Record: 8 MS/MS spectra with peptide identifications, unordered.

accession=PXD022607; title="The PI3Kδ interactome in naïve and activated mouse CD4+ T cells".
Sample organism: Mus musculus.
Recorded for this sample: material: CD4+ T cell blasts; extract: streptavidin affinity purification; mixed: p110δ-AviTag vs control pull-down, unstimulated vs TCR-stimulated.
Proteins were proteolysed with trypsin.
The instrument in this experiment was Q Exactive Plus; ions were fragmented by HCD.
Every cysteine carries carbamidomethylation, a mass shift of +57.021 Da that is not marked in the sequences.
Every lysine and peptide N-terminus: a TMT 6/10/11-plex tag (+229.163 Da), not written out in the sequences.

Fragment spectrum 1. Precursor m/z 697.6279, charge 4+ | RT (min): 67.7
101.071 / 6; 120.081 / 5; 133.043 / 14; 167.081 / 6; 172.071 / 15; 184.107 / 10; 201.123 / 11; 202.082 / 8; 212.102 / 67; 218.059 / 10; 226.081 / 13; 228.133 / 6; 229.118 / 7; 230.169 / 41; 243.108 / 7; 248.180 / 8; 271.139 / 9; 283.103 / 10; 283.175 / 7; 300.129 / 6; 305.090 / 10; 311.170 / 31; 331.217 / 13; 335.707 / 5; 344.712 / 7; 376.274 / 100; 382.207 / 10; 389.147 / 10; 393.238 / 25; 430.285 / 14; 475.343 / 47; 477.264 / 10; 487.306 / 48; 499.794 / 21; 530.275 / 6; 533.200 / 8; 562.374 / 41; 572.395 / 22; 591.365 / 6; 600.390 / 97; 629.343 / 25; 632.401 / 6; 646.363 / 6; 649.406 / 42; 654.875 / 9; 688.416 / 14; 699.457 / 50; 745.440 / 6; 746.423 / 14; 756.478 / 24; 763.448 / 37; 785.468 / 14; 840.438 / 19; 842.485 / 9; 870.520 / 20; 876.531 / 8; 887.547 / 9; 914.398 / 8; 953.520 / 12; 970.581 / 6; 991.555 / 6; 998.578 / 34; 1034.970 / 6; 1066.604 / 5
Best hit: TVGIVGNQPNVASGCLDINSSVK, almost certain
Monoisotopic mass: 2786.5002 Da
Backbone bonds with an ion: 15 of 22
Observed mass: 2786.482 Da
Order not fixed by the main ion series: P9-L16
Annotated peaks:
101.071 / 6 "immonium Q"; 120.081 / 5 "?"; 133.043 / 14 "immonium C(cam)"; 167.081 / 6 "?"; 172.071 / 15 "int. GN"; 184.107 / 10 "int. PN-CO"; 201.123 / 11 "int. LD-CO"; 202.082 / 8 "int. NS"; 212.102 / 67 "int. PN"; 218.059 / 10 "int. GC"; 226.081 / 13 "?"; 228.133 / 6 "int. IN"; 229.118 / 7 "int. LD"; 230.169 / 41 "whole tag"; 243.108 / 7 "int. NQ"; 248.180 / 8 "?"; 271.139 / 9 "int. VGN"; 283.103 / 10 "?"; 283.175 / 7 "?"; 300.129 / 6 "int. GNQ"; 305.090 / 10 "int. SGC"; 311.170 / 31 "int. PNV"; 331.217 / 13 "b1"; 335.707 / 5 "?"; 344.712 / 7 "?"; 376.274 / 100 "y1"; 382.207 / 10 "int. PNVA"; 389.147 / 10 "int. CLD"; 393.238 / 25 "?"; 430.285 / 14 "b2"; 475.343 / 47 "y2"; 477.264 / 10 "?"; 487.306 / 48 "b3"; 499.794 / 21 "?"; 530.275 / 6 "?"; 533.200 / 8 "?"; 562.374 / 41 "y3"; 572.395 / 22 "a4"; 591.365 / 6 "?"; 600.390 / 97 "b4"; 629.343 / 25 "?"; 632.401 / 6 "?"; 646.363 / 6 "?"; 649.406 / 42 "y4"; 654.875 / 9 "?"; 688.416 / 14 "?"; 699.457 / 50 "b5"; 745.440 / 6 "y5-H2O"; 746.423 / 14 "y5-NH3"; 756.478 / 24 "b6"; 763.448 / 37 "y5"; 785.468 / 14 "?"; 840.438 / 19 "?"; 842.485 / 9 "?"; 870.520 / 20 "b7"; 876.531 / 8 "y6"; 887.547 / 9 "?"; 914.398 / 8 "?"; 953.520 / 12 "?"; 970.581 / 6 "a8"; 991.555 / 6 "y7"; 998.578 / 34 "b8"; 1034.970 / 6 "?"; 1066.604 / 5 "?"

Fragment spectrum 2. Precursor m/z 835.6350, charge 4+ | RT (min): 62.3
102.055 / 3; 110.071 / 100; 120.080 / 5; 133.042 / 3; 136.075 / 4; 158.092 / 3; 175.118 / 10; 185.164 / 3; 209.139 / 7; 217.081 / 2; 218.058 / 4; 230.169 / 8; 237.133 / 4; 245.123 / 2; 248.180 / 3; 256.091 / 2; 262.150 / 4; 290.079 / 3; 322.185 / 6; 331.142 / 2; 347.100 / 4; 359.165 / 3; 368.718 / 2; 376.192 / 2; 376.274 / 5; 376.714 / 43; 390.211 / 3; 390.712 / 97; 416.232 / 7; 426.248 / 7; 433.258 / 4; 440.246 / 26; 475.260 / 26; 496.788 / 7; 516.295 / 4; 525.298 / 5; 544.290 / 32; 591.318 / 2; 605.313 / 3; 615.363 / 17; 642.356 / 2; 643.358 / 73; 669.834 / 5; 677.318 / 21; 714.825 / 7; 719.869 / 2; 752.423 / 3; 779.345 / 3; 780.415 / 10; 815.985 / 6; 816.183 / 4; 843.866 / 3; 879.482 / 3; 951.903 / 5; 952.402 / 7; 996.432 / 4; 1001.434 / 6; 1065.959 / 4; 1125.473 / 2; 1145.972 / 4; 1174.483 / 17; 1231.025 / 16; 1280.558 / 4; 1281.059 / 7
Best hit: GEQVHVLGCEVSEEEFREGFDSDVNSR, almost certain
Monoisotopic mass: 3338.5313 Da
Backbone bonds with an ion: 20 of 26
Observed mass: 3338.511 Da
Order not fixed by the main ion series: G1-E2, S12-E13, F16-R17, G19-D21, S22-D23
Annotated peaks:
102.055 / 3 "immonium E"; 110.071 / 100 "immonium H"; 120.080 / 5 "immonium F"; 133.042 / 3 "immonium C(cam)"; 136.075 / 4 "?"; 158.092 / 3 "y1-NH3"; 175.118 / 10 "y1"; 185.164 / 3 "?"; 209.139 / 7 "int. VH-CO"; 217.081 / 2 "int. SE"; 218.058 / 4 "int. GC"; 230.169 / 8 "whole tag"; 237.133 / 4 "int. VH"; 245.123 / 2 "y2-NH3"; 248.180 / 3 "?"; 256.091 / 2 "?"; 262.150 / 4 "y2"; 290.079 / 3 "int. CE"; 322.185 / 6 "?"; 331.142 / 2 "int. LGC"; 347.100 / 4 "int. GCE"; 359.165 / 3 "y3-NH3"; 368.718 / 2 "?"; 376.192 / 2 "y3"; 376.274 / 5 "?"; 376.714 / 43 "?"; 390.211 / 3 "?"; 390.712 / 97 "b5++"; 416.232 / 7 "b2"; 426.248 / 7 "?"; 433.258 / 4 "?"; 440.246 / 26 "b6++"; 475.260 / 26 "y4"; 496.788 / 7 "b7++"; 516.295 / 4 "a3"; 525.298 / 5 "b8++"; 544.290 / 32 "b3"; 591.318 / 2 "?"; 605.313 / 3 "b9++"; 615.363 / 17 "a4"; 642.356 / 2 "?"; 643.358 / 73 "b4"; 669.834 / 5 "b10++"; 677.318 / 21 "y6"; 714.825 / 7 "y12++"; 719.869 / 2 "?"; 752.423 / 3 "a5"; 779.345 / 3 "y13++"; 780.415 / 10 "b5"; 815.985 / 6 "?"; 816.183 / 4 "?"; 843.866 / 3 "y14++"; 879.482 / 3 "b6"; 951.903 / 5 "y16++"; 952.402 / 7 "y16++ iso1"; 996.432 / 4 "y9"; 1001.434 / 6 "y17++"; 1065.959 / 4 "y18++"; 1125.473 / 2 "y10"; 1145.972 / 4 "y19++"; 1174.483 / 17 "y20++"; 1231.025 / 16 "y21++"; 1280.558 / 4 "y22++"; 1281.059 / 7 "y22++ iso1"

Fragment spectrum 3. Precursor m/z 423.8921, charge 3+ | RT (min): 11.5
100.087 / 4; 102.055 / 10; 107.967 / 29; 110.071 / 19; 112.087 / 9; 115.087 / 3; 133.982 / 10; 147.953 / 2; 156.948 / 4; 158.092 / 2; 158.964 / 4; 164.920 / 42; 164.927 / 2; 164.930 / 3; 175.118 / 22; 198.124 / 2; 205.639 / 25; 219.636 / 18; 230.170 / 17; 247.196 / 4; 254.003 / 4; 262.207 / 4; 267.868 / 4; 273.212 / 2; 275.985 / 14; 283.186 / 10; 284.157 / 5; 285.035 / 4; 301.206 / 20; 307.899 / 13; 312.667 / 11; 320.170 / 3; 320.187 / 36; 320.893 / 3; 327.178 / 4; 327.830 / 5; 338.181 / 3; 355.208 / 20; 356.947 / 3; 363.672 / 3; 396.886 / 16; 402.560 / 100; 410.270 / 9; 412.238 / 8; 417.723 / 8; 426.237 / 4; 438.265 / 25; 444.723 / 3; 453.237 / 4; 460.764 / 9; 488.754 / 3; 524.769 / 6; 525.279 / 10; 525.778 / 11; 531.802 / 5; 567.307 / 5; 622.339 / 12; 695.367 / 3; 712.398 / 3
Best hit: AHEGARPM[Oxidation]R, almost certain
Monoisotopic mass: 1268.6611 Da
Backbone bonds with an ion: 7 of 8
Observed mass: 1268.654 Da
Order not fixed by the main ion series: P7-M8
Annotated peaks:
100.087 / 4 "?"; 102.055 / 10 "immonium E"; 107.967 / 29 "?"; 110.071 / 19 "immonium H"; 112.087 / 9 "immonium R-NH3"; 115.087 / 3 "?"; 133.982 / 10 "?"; 147.953 / 2 "?"; 156.948 / 4 "?"; 158.092 / 2 "y1-NH3"; 158.964 / 4 "?"; 164.920 / 42 "?"; 164.927 / 2 "?"; 164.930 / 3 "?"; 175.118 / 22 "y1"; 198.124 / 2 "?"; 205.639 / 25 "?"; 219.636 / 18 "b2++"; 230.170 / 17 "whole tag"; 247.196 / 4 "?"; 254.003 / 4 "?"; 262.207 / 4 "?"; 267.868 / 4 "?"; 273.212 / 2 "a1"; 275.985 / 14 "?"; 283.186 / 10 "?"; 284.157 / 5 "b3++"; 285.035 / 4 "?"; 301.206 / 20 "b1"; 307.899 / 13 "?"; 312.667 / 11 "b4++"; 320.170 / 3 "?"; 320.187 / 36 "?"; 320.893 / 3 "?"; 327.178 / 4 "?"; 327.830 / 5 "?"; 338.181 / 3 "?"; 355.208 / 20 "y3-CH4SO"; 356.947 / 3 "?"; 363.672 / 3 "?"; 396.886 / 16 "?"; 402.560 / 100 "prec-CH4SO+++"; 410.270 / 9 "a2"; 412.238 / 8 "?"; 417.723 / 8 "b6-NH3++"; 426.237 / 4 "b6++"; 438.265 / 25 "b2"; 444.723 / 3 "?"; 453.237 / 4 "?"; 460.764 / 9 "?"; 488.754 / 3 "?"; 524.769 / 6 "?"; 525.279 / 10 "?"; 525.778 / 11 "?"; 531.802 / 5 "?"; 567.307 / 5 "b3"; 622.339 / 12 "?"; 695.367 / 3 "b5"; 712.398 / 3 "?"

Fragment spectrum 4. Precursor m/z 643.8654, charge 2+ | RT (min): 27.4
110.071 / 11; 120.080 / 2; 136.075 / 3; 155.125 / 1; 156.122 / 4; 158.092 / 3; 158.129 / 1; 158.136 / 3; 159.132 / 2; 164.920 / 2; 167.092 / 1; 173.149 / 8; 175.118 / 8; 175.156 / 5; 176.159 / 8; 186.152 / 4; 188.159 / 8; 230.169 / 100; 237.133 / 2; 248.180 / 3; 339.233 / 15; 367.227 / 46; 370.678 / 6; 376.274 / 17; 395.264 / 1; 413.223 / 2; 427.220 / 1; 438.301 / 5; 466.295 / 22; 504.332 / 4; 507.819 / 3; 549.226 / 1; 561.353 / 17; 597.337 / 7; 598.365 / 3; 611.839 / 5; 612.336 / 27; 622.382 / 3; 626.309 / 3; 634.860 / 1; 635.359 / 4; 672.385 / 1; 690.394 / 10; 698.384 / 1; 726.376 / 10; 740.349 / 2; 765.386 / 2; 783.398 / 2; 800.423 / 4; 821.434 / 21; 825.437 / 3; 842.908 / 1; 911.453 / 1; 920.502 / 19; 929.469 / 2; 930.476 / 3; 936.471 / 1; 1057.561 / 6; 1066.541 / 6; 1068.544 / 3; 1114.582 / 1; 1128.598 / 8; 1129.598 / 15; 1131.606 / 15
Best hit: HVMEGQK, almost certain
Monoisotopic mass: 1285.7218 Da
Backbone bonds with an ion: 6 of 6
Observed mass: 1285.716 Da
Order not fixed by the main ion series: none
Annotated peaks:
110.071 / 11 "immonium H"; 120.080 / 2 "?"; 136.075 / 3 "?"; 155.125 / 1 "?"; 156.122 / 4 "?"; 158.092 / 3 "?"; 158.129 / 1 "?"; 158.136 / 3 "?"; 159.132 / 2 "?"; 164.920 / 2 "?"; 167.092 / 1 "?"; 173.149 / 8 "?"; 175.118 / 8 "?"; 175.156 / 5 "?"; 176.159 / 8 "?"; 186.152 / 4 "?"; 188.159 / 8 "?"; 230.169 / 100 "whole tag"; 237.133 / 2 "?"; 248.180 / 3 "?"; 339.233 / 15 "a1"; 367.227 / 46 "b1"; 370.678 / 6 "?"; 376.274 / 17 "y1"; 395.264 / 1 "?"; 413.223 / 2 "?"; 427.220 / 1 "?"; 438.301 / 5 "a2"; 466.295 / 22 "b2"; 504.332 / 4 "y2"; 507.819 / 3 "?"; 549.226 / 1 "?"; 561.353 / 17 "y3"; 597.337 / 7 "b3"; 598.365 / 3 "?"; 611.839 / 5 "?"; 612.336 / 27 "?"; 622.382 / 3 "?"; 626.309 / 3 "?"; 634.860 / 1 "prec-H2O++"; 635.359 / 4 "?"; 672.385 / 1 "y4-H2O"; 690.394 / 10 "y4"; 698.384 / 1 "a4"; 726.376 / 10 "b4"; 740.349 / 2 "?"; 765.386 / 2 "b5-H2O"; 783.398 / 2 "b5"; 800.423 / 4 "?"; 821.434 / 21 "y5"; 825.437 / 3 "?"; 842.908 / 1 "?"; 911.453 / 1 "b6"; 920.502 / 19 "y6"; 929.469 / 2 "?"; 930.476 / 3 "?"; 936.471 / 1 "?"; 1057.561 / 6 "?"; 1066.541 / 6 "?"; 1068.544 / 3 "?"; 1114.582 / 1 "?"; 1128.598 / 8 "?"; 1129.598 / 15 "?"; 1131.606 / 15 "?"

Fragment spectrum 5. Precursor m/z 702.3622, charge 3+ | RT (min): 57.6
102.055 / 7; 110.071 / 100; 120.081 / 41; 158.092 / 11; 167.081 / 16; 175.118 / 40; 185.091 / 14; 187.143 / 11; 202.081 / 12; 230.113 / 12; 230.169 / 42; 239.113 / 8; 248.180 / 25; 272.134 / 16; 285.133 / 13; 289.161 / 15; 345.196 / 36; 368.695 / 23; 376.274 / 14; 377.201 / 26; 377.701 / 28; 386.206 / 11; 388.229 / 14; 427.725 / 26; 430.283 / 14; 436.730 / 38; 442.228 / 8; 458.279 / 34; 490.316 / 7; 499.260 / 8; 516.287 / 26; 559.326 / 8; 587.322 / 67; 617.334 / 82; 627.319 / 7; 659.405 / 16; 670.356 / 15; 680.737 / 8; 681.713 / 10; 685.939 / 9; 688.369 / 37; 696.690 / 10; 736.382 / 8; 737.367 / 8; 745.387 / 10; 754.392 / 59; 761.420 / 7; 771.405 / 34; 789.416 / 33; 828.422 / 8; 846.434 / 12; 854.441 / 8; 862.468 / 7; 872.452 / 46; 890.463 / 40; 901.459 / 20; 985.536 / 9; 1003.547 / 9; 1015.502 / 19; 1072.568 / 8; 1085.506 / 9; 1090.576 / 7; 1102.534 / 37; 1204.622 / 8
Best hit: DIETTTISNFHTQVNR, almost certain
Monoisotopic mass: 2104.0752 Da
Backbone bonds with an ion: 15 of 15
Observed mass: 2104.065 Da
Order not fixed by the main ion series: none
Annotated peaks:
102.055 / 7 "immonium E"; 110.071 / 100 "immonium H"; 120.081 / 41 "immonium F"; 158.092 / 11 "y1-NH3"; 167.081 / 16 "?"; 175.118 / 40 "y1"; 185.091 / 14 "?"; 187.143 / 11 "?"; 202.081 / 12 "int. SN"; 230.113 / 12 "int. TQ"; 230.169 / 42 "whole tag"; 239.113 / 8 "int. HT"; 248.180 / 25 "?"; 272.134 / 16 "y2-NH3"; 285.133 / 13 "int. FH"; 289.161 / 15 "y2"; 345.196 / 36 "b1"; 368.695 / 23 "y6-H2O++"; 376.274 / 14 "?"; 377.201 / 26 "?"; 377.701 / 28 "y6++"; 386.206 / 11 "?"; 388.229 / 14 "y3"; 427.725 / 26 "?"; 430.283 / 14 "a2"; 436.730 / 38 "?"; 442.228 / 8 "y7-H2O++"; 458.279 / 34 "b2"; 490.316 / 7 "?"; 499.260 / 8 "y4-NH3"; 516.287 / 26 "y4"; 559.326 / 8 "a3"; 587.322 / 67 "b3"; 617.334 / 82 "y5"; 627.319 / 7 "?"; 659.405 / 16 "?"; 670.356 / 15 "b4-H2O"; 680.737 / 8 "?"; 681.713 / 10 "?"; 685.939 / 9 "?"; 688.369 / 37 "b4"; 696.690 / 10 "prec-NH3+++"; 736.382 / 8 "y6-H2O"; 737.367 / 8 "y6-NH3"; 745.387 / 10 "?"; 754.392 / 59 "y6"; 761.420 / 7 "a5"; 771.405 / 34 "b5-H2O"; 789.416 / 33 "b5"; 828.422 / 8 "?"; 846.434 / 12 "?"; 854.441 / 8 "?"; 862.468 / 7 "a6"; 872.452 / 46 "b6-H2O"; 890.463 / 40 "b6"; 901.459 / 20 "y7"; 985.536 / 9 "b7-H2O"; 1003.547 / 9 "b7"; 1015.502 / 19 "y8"; 1072.568 / 8 "b8-H2O"; 1085.506 / 9 "y9-NH3"; 1090.576 / 7 "b8"; 1102.534 / 37 "y9"; 1204.622 / 8 "b9"

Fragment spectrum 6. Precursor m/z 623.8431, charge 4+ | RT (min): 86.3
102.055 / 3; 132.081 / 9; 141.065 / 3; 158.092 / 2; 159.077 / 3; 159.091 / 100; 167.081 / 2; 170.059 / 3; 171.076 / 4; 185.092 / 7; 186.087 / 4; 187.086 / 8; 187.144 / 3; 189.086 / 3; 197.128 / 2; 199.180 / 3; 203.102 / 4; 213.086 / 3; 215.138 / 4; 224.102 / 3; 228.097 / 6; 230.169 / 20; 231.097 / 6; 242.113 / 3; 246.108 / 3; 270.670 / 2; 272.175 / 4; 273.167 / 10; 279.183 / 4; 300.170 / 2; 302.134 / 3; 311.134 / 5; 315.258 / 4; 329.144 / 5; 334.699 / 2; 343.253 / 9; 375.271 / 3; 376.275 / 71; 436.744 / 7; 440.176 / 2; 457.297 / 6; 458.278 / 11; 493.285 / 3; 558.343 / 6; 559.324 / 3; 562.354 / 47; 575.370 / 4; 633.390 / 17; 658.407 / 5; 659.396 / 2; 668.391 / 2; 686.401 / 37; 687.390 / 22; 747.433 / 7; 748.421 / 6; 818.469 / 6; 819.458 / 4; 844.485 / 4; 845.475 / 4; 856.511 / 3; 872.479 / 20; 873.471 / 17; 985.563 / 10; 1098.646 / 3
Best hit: INTQWLLTSGTTEANAWK, almost certain
Monoisotopic mass: 2491.3477 Da
Backbone bonds with an ion: 12 of 17
Observed mass: 2491.343 Da
Order not fixed by the main ion series: T8-E13
Annotated peaks:
102.055 / 3 "immonium E"; 132.081 / 9 "?"; 141.065 / 3 "int. GT-H2O"; 158.092 / 2 "int. AN-CO"; 159.077 / 3 "int. GT"; 159.091 / 100 "immonium W"; 167.081 / 2 "?"; 170.059 / 3 "?"; 171.076 / 4 "int. TS-H2O"; 185.092 / 7 "int. TT-H2O"; 186.087 / 4 "int. AN"; 187.086 / 8 "?"; 187.144 / 3 "int. LT-CO"; 189.086 / 3 "int. TS"; 197.128 / 2 "int. LT-H2O"; 199.180 / 3 "?"; 203.102 / 4 "int. TT"; 213.086 / 3 "int. TE-H2O"; 215.138 / 4 "int. LT"; 224.102 / 3 "?"; 228.097 / 6 "int. TSG-H2O"; 230.169 / 20 "whole tag"; 231.097 / 6 "int. TE"; 242.113 / 3 "?"; 246.108 / 3 "int. TSG"; 270.670 / 2 "?"; 272.175 / 4 "int. WL-CO"; 273.167 / 10 "y2-NH3++"; 279.183 / 4 "?"; 300.170 / 2 "int. WL"; 302.134 / 3 "int. TEA"; 311.134 / 5 "?"; 315.258 / 4 "a1"; 329.144 / 5 "?"; 334.699 / 2 "?"; 343.253 / 9 "b1"; 375.271 / 3 "?"; 376.275 / 71 "y1"; 436.744 / 7 "?"; 440.176 / 2 "?"; 457.297 / 6 "b2"; 458.278 / 11 "?"; 493.285 / 3 "?"; 558.343 / 6 "b3"; 559.324 / 3 "?"; 562.354 / 47 "y2"; 575.370 / 4 "?"; 633.390 / 17 "y3"; 658.407 / 5 "a4"; 659.396 / 2 "?"; 668.391 / 2 "b4-H2O"; 686.401 / 37 "b4"; 687.390 / 22 "?"; 747.433 / 7 "y4"; 748.421 / 6 "?"; 818.469 / 6 "y5"; 819.458 / 4 "?"; 844.485 / 4 "a5"; 845.475 / 4 "?"; 856.511 / 3 "?"; 872.479 / 20 "b5"; 873.471 / 17 "?"; 985.563 / 10 "b6"; 1098.646 / 3 "b7"

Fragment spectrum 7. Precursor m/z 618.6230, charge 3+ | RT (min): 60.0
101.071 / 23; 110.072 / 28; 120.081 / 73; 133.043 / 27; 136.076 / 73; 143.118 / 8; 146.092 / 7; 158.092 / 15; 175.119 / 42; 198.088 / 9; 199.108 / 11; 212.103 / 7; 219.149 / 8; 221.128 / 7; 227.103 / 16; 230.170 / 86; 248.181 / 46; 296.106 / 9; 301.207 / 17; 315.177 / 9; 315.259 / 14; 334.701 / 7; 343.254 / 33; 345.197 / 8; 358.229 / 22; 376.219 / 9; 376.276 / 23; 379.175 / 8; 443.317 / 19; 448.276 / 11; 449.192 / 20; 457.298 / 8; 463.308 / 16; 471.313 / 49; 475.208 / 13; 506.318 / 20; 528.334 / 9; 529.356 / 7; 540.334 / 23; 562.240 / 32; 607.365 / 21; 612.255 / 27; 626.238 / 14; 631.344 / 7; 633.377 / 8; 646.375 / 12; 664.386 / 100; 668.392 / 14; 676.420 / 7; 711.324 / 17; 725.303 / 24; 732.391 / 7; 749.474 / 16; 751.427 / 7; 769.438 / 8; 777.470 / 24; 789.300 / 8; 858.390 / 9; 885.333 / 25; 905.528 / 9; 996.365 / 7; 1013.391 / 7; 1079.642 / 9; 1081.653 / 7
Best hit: LYTGIQCYSCGM[Oxidation]R, almost certain
Monoisotopic mass: 1852.8473 Da
Backbone bonds with an ion: 10 of 12
Observed mass: 1852.847 Da
Order not fixed by the main ion series: S9-C10, G11-M12
Annotated peaks:
101.071 / 23 "immonium Q"; 110.072 / 28 "?"; 120.081 / 73 "?"; 133.043 / 27 "immonium C(cam)"; 136.076 / 73 "immonium Y"; 143.118 / 8 "?"; 146.092 / 7 "?"; 158.092 / 15 "y1-NH3"; 175.119 / 42 "y1"; 198.088 / 9 "?"; 199.108 / 11 "?"; 212.103 / 7 "?"; 219.149 / 8 "?"; 221.128 / 7 "?"; 227.103 / 16 "?"; 230.170 / 86 "whole tag"; 248.181 / 46 "?"; 296.106 / 9 "?"; 301.207 / 17 "?"; 315.177 / 9 "y3-CH4SO"; 315.259 / 14 "a1"; 334.701 / 7 "?"; 343.254 / 33 "b1"; 345.197 / 8 "?"; 358.229 / 22 "?"; 376.219 / 9 "?"; 376.276 / 23 "?"; 379.175 / 8 "y3"; 443.317 / 19 "?"; 448.276 / 11 "?"; 449.192 / 20 "?"; 457.298 / 8 "?"; 463.308 / 16 "?"; 471.313 / 49 "?"; 475.208 / 13 "y4-CH4SO"; 506.318 / 20 "b2"; 528.334 / 9 "?"; 529.356 / 7 "?"; 540.334 / 23 "?"; 562.240 / 32 "y5-CH4SO"; 607.365 / 21 "b3"; 612.255 / 27 "?"; 626.238 / 14 "y5"; 631.344 / 7 "?"; 633.377 / 8 "?"; 646.375 / 12 "b4-H2O"; 664.386 / 100 "b4"; 668.392 / 14 "?"; 676.420 / 7 "?"; 711.324 / 17 "?"; 725.303 / 24 "y6-CH4SO"; 732.391 / 7 "?"; 749.474 / 16 "a5"; 751.427 / 7 "?"; 769.438 / 8 "?"; 777.470 / 24 "b5"; 789.300 / 8 "y6"; 858.390 / 9 "?"; 885.333 / 25 "y7-CH4SO"; 905.528 / 9 "b6"; 996.365 / 7 "?"; 1013.391 / 7 "y8-CH4SO"; 1079.642 / 9 "?"; 1081.653 / 7 "?"

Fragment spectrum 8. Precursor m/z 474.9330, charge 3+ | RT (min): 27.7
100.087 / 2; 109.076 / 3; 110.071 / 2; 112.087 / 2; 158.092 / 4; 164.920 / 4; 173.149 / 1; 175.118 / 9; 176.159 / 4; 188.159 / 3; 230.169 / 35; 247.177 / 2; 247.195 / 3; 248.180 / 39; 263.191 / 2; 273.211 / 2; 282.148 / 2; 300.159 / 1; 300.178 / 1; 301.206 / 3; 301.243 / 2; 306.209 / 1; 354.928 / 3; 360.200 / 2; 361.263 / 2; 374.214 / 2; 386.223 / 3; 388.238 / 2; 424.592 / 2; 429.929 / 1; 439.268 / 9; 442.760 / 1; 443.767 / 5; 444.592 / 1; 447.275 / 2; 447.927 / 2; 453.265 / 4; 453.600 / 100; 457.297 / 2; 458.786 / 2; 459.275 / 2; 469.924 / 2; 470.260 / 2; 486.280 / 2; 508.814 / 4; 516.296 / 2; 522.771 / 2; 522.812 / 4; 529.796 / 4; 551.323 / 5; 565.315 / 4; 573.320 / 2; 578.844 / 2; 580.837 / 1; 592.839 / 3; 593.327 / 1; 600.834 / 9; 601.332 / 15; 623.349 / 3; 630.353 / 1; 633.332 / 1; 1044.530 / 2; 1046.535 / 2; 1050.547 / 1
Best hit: ASAGGGGKGM[Oxidation]R, highly likely
Monoisotopic mass: 1421.7815 Da
Backbone bonds with an ion: 8 of 10
Observed mass: 1421.777 Da
Order not fixed by the main ion series: G6-K8
Annotated peaks:
100.087 / 2 "?"; 109.076 / 3 "?"; 110.071 / 2 "?"; 112.087 / 2 "immonium R-NH3"; 158.092 / 4 "y1-NH3"; 164.920 / 4 "?"; 173.149 / 1 "?"; 175.118 / 9 "y1"; 176.159 / 4 "?"; 188.159 / 3 "?"; 230.169 / 35 "whole tag"; 247.177 / 2 "?"; 247.195 / 3 "?"; 248.180 / 39 "?"; 263.191 / 2 "?"; 273.211 / 2 "a1"; 282.148 / 2 "?"; 300.159 / 1 "?"; 300.178 / 1 "?"; 301.206 / 3 "b1"; 301.243 / 2 "?"; 306.209 / 1 "?"; 354.928 / 3 "?"; 360.200 / 2 "?"; 361.263 / 2 "?"; 374.214 / 2 "?"; 386.223 / 3 "?"; 388.238 / 2 "b2"; 424.592 / 2 "?"; 429.929 / 1 "?"; 439.268 / 9 "?"; 442.760 / 1 "?"; 443.767 / 5 "?"; 444.592 / 1 "?"; 447.275 / 2 "?"; 447.927 / 2 "?"; 453.265 / 4 "?"; 453.600 / 100 "prec-CH4SO+++"; 457.297 / 2 "?"; 458.786 / 2 "?"; 459.275 / 2 "b3"; 469.924 / 2 "?"; 470.260 / 2 "?"; 486.280 / 2 "?"; 508.814 / 4 "?"; 516.296 / 2 "b4"; 522.771 / 2 "?"; 522.812 / 4 "b8++"; 529.796 / 4 "?"; 551.323 / 5 "b9++"; 565.315 / 4 "?"; 573.320 / 2 "b5"; 578.844 / 2 "?"; 580.837 / 1 "?"; 592.839 / 3 "?"; 593.327 / 1 "?"; 600.834 / 9 "?"; 601.332 / 15 "?"; 623.349 / 3 "?"; 630.353 / 1 "?"; 633.332 / 1 "?"; 1044.530 / 2 "?"; 1046.535 / 2 "?"; 1050.547 / 1 "?"